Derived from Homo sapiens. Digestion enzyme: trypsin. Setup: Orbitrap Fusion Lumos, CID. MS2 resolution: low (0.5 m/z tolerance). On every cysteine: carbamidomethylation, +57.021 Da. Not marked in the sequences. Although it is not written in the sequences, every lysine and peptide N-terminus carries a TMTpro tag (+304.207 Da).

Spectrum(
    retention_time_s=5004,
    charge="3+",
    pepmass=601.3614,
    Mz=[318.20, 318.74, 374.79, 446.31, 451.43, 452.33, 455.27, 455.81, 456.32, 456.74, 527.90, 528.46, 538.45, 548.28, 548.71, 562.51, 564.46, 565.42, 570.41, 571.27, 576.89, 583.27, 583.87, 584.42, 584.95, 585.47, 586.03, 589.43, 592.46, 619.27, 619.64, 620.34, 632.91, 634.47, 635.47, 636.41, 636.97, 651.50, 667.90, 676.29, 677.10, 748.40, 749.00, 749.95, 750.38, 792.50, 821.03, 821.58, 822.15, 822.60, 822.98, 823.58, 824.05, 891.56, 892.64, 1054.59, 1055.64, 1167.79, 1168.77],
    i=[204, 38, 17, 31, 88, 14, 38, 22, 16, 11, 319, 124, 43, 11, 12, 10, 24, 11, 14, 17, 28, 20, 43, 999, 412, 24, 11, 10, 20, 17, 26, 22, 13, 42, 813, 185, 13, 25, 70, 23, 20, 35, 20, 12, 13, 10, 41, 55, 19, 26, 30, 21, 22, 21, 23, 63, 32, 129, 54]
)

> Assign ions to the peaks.
y1 = 451.43 | y2 = 538.45 | y3 = 635.47 | y3++ = 318.20 | b5 = 891.56 | b5++ = 446.31 | b6 = 1054.59 | b6++ = 527.90 | b7 = 1167.79 | b7++ = 584.42 | y1 isotope = 452.33 | y3 isotope = 636.41 | b6 isotope = 1055.64 | b7 isotope = 1168.77

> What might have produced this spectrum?
NLPYVYIPSK
Reliability: 99%

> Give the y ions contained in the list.
y1, y2 and y3.

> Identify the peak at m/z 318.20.
At m/z 318.20 the ion is y3++, which denotes the last 3 residues (PSK), charge 2+.

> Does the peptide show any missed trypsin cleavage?
None present.